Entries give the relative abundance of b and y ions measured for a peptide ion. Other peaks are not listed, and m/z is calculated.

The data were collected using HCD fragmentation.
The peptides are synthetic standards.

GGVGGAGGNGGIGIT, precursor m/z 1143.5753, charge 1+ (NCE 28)
```text
pico 233.150 intens. 20 y(2)
pico 399.199 intens. 190 b(6)
pico 403.255 intens. 40 y(4)
pico 456.220 intens. 180 b(7)
pico 460.277 intens. 30 y(5)
pico 513.242 intens. 200 b(8)
pico 517.298 intens. 70 y(6)
pico 627.284 intens. 370 b(9)
pico 631.341 intens. 120 y(7)
pico 684.306 intens. 230 b(10)
pico 688.362 intens. 150 y(8)
pico 741.327 intens. 270 b(11)
pico 745.384 intens. 400 y(9)
pico 816.421 intens. 130 y(10)
pico 854.411 intens. 919 b(12)
pico 873.442 intens. 170 y(11)
pico 911.433 intens. 340 b(13)
pico 930.464 intens. 450 y(12)
pico 1024.517 intens. 999 b(14)
pico 1029.532 intens. 80 y(13)
```

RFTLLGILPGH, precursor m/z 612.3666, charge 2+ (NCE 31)
```text
pico 156.077 intens. 609 y(1)
pico 213.098 intens. 110 y(2)
pico 310.151 intens. 999 y(3)
pico 405.224 intens. 10 b(3)
pico 423.235 intens. 110 y(4)
pico 518.309 intens. 20 b(4)
pico 593.341 intens. 20 y(6)
pico 631.393 intens. 30 b(5)
pico 688.414 intens. 70 b(6)
pico 801.498 intens. 210 b(7)
pico 914.582 intens. 789 b(8)
pico 1068.656 intens. 170 b(10)
```

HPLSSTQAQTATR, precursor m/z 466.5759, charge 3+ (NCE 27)
```text
pico 175.119 intens. 80 y(1)
pico 224.629 intens. 30 y(4)(2+)
pico 235.119 intens. 200 b(2)
pico 276.167 intens. 110 y(2)
pico 288.659 intens. 50 y(5)(2+)
pico 312.161 intens. 70 b(6)(2+)
pico 324.177 intens. 30 y(6)(2+)
pico 347.204 intens. 350 y(3)
pico 348.203 intens. 80 b(3)
pico 376.190 intens. 110 b(7)(2+)
pico 388.206 intens. 10 y(7)(2+)
pico 411.709 intens. 130 b(8)(2+)
pico 435.235 intens. 100 b(4)
pico 448.251 intens. 999 y(4)
pico 475.738 intens. 20 b(9)(2+)
pico 522.267 intens. 170 b(5)
pico 526.262 intens. 30 b(10)(2+)
pico 576.310 intens. 719 y(5)
pico 612.304 intens. 60 b(12)(2+)
pico 623.315 intens. 230 b(6)
pico 630.831 intens. 20 y(12)(2+)
pico 647.347 intens. 759 y(6)
pico 751.373 intens. 400 b(7)
pico 775.406 intens. 70 y(7)
pico 822.410 intens. 140 b(8)
pico 950.469 intens. 30 b(9)
```

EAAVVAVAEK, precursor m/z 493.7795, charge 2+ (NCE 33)
```text
pico 147.113 intens. 110 y(1)
pico 201.087 intens. 260 b(2)
pico 272.124 intens. 170 b(3)
pico 276.155 intens. 140 y(2)
pico 308.687 intens. 20 y(6)(2+)
pico 347.193 intens. 390 y(3)
pico 371.193 intens. 140 b(4)
pico 446.261 intens. 230 y(4)
pico 470.261 intens. 70 b(5)
pico 517.298 intens. 679 y(5)
pico 541.298 intens. 20 b(6)
pico 616.366 intens. 999 y(6)
pico 640.366 intens. 10 b(7)
pico 715.435 intens. 250 y(7)
pico 786.472 intens. 240 y(8)
pico 857.509 intens. 40 y(9)
```

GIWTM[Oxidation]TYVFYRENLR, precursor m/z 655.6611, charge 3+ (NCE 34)
```text
pico 171.113 intens. 214 b(2)
pico 175.119 intens. 452 y(1)
pico 344.198 intens. 24 y(5)(2+)
pico 357.192 intens. 48 b(3)
pico 402.246 intens. 119 y(3)
pico 425.730 intens. 71 y(6)(2+)
pico 458.240 intens. 48 b(4)
pico 499.264 intens. 309 y(7)(2+)
pico 531.289 intens. 95 y(4)
pico 548.799 intens. 333 y(8)(2+)
pico 630.330 intens. 595 y(9)(2+)
pico 680.854 intens. 999 y(10)(2+)
pico 754.372 intens. 690 y(11)(2+)
pico 804.896 intens. 999 y(12)(2+)
pico 850.453 intens. 48 y(6)
pico 897.935 intens. 547 y(13)(2+)
pico 997.521 intens. 48 y(7)
```

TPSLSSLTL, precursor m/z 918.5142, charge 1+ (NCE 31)
```text
pico 199.108 intens. 967 b(2)
pico 233.150 intens. 270 y(2)
pico 286.140 intens. 793 b(3)
pico 399.224 intens. 999 b(4)
pico 486.256 intens. 936 b(5)
pico 573.288 intens. 412 b(6)
pico 686.372 intens. 571 b(7)
pico 787.420 intens. 333 b(8)
```

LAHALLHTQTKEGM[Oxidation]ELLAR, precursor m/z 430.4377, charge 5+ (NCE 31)
```text
pico 175.119 intens. 370 y(1)
pico 180.124 intens. 20 y(3)(2+)
pico 185.128 intens. 110 b(2)
pico 246.156 intens. 400 y(2)
pico 322.187 intens. 170 b(3)
pico 359.240 intens. 999 y(3)
pico 378.729 intens. 60 b(7)(2+)
pico 393.224 intens. 70 b(4)
pico 429.253 intens. 30 b(8)(2+)
pico 431.227 intens. 80 y(11)(3+)
pico 448.586 intens. 30 b(12)(3+)
pico 464.910 intens. 20 y(12)(3+)
pico 467.593 intens. 40 b(13)(3+)
pico 472.324 intens. 90 y(4)
pico 506.309 intens. 70 b(5)
pico 510.596 intens. 20 y(13)(3+)
pico 516.605 intens. 20 b(14)(3+)
pico 543.806 intens. 30 b(10)(2+)
pico 559.619 intens. 20 b(15)(3+)
pico 582.308 intens. 60 y(10)(2+)
pico 601.367 intens. 30 y(5)
pico 619.393 intens. 50 b(6)
pico 646.337 intens. 30 y(11)(2+)
pico 655.351 intens. 20 y(17)(3+)
```

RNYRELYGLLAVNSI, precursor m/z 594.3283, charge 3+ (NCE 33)
```text
pico 132.102 intens. 90 y(1)
pico 219.134 intens. 170 y(2)
pico 333.177 intens. 20 y(3)
pico 526.767 intens. 30 b(8)(2+)
pico 583.309 intens. 170 b(9)(2+)
pico 639.851 intens. 380 b(10)(2+)
pico 675.370 intens. 999 b(11)(2+)
pico 724.904 intens. 490 b(12)(2+)
pico 781.926 intens. 509 b(13)(2+)
pico 825.442 intens. 90 b(14)(2+)
```

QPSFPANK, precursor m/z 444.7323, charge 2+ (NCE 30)
```text
pico 147.113 intens. 140 y(1)
pico 215.126 intens. 20 y(4)(2+)
pico 226.119 intens. 130 b(2)
pico 261.156 intens. 230 y(2)
pico 332.193 intens. 100 y(3)
pico 380.703 intens. 30 y(7)(2+)
pico 429.246 intens. 999 y(4)
pico 576.314 intens. 60 y(5)
pico 663.346 intens. 190 y(6)
pico 742.352 intens. 20 b(7)
pico 760.399 intens. 20 y(7)
```

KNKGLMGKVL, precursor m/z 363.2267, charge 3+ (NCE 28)
```text
pico 132.102 intens. 892 y(1)
pico 186.124 intens. 999 b(3)(2+)
pico 231.170 intens. 250 y(2)
pico 243.145 intens. 232 b(2)
pico 271.176 intens. 71 b(5)(2+)
pico 274.167 intens. 125 y(5)(2+)
pico 359.265 intens. 107 y(3)
pico 365.207 intens. 71 b(7)(2+)
pico 371.240 intens. 71 b(3)
pico 416.287 intens. 713 y(4)
pico 423.267 intens. 89 y(8)(2+)
pico 428.262 intens. 161 b(4)
pico 429.255 intens. 321 b(8)(2+)
pico 478.789 intens. 125 b(9)(2+)
pico 480.289 intens. 268 y(9)(2+)
pico 541.346 intens. 107 b(5)
pico 547.327 intens. 464 y(5)
pico 660.411 intens. 36 y(6)
pico 672.386 intens. 143 b(6)
pico 717.433 intens. 161 y(7)
pico 729.408 intens. 464 b(7)
pico 857.503 intens. 71 b(8)
```

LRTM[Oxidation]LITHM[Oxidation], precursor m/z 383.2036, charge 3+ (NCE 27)
```text
pico 166.053 intens. 150 y(1)
pico 186.124 intens. 30 b(3)(2+)
pico 259.126 intens. 30 y(4)(2+)
pico 259.641 intens. 240 b(4)(2+)
pico 270.192 intens. 340 b(2)
pico 303.112 intens. 390 y(2)
pico 316.183 intens. 50 b(5)(2+)
pico 371.240 intens. 290 b(3)
pico 404.160 intens. 999 y(3)
pico 439.709 intens. 10 y(7)(2+)
pico 517.244 intens. 440 y(4)
pico 517.760 intens. 180 y(8)(2+)
pico 518.276 intens. 949 b(4)
pico 630.328 intens. 160 y(5)
pico 631.360 intens. 529 b(5)
```

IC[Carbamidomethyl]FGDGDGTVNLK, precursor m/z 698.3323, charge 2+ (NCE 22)
```text
pico 147.113 intens. 50 y(1)
pico 260.197 intens. 40 y(2)
pico 274.122 intens. 999 b(2)
pico 374.240 intens. 90 y(3)
pico 421.190 intens. 140 b(3)
pico 473.308 intens. 40 y(4)
pico 478.212 intens. 40 b(4)
pico 561.775 intens. 90 y(11)(2+)
pico 574.356 intens. 10 y(5)
pico 593.239 intens. 90 b(5)
pico 631.377 intens. 110 y(6)
pico 641.790 intens. 529 y(12)(2+)
pico 650.260 intens. 10 b(6)
pico 746.404 intens. 40 y(7)
pico 765.287 intens. 40 b(7)
pico 803.426 intens. 160 y(8)
pico 918.453 intens. 90 y(9)
pico 923.356 intens. 10 b(9)
pico 975.474 intens. 350 y(10)
pico 1022.425 intens. 20 b(10)
pico 1122.543 intens. 899 y(11)
pico 1136.468 intens. 20 b(11)
pico 1249.552 intens. 20 b(12)
pico 1282.573 intens. 40 y(12)
```

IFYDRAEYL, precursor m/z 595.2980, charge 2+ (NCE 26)
```text
pico 132.102 intens. 90 y(1)
pico 261.160 intens. 280 b(2)
pico 295.165 intens. 180 y(2)
pico 448.219 intens. 40 b(7)(2+)
pico 465.222 intens. 10 y(7)(2+)
pico 529.751 intens. 30 b(8)(2+)
pico 538.756 intens. 30 y(8)(2+)
pico 539.250 intens. 10 b(4)
pico 651.346 intens. 30 y(5)
pico 695.351 intens. 20 b(5)
pico 766.388 intens. 140 b(6)
pico 895.431 intens. 320 b(7)
pico 929.436 intens. 999 y(7)
pico 1058.494 intens. 150 b(8)
pico 1076.505 intens. 300 y(8)
```

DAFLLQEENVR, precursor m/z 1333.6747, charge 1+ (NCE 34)
```text
pico 175.119 intens. 579 y(1)
pico 187.071 intens. 30 b(2)
pico 274.187 intens. 130 y(2)
pico 334.140 intens. 649 b(3)
pico 388.230 intens. 460 y(3)
pico 447.224 intens. 549 b(4)
pico 517.273 intens. 430 y(4)
pico 560.308 intens. 270 b(5)
pico 646.315 intens. 80 y(5)
pico 688.366 intens. 80 b(6)
pico 774.374 intens. 70 y(6)
pico 817.409 intens. 120 b(7)
pico 887.458 intens. 70 y(7)
pico 946.452 intens. 70 b(8)
pico 1000.542 intens. 50 y(8)
pico 1060.495 intens. 30 b(9)
pico 1147.611 intens. 40 y(9)
pico 1159.563 intens. 70 b(10)
pico 1218.648 intens. 999 y(10)
```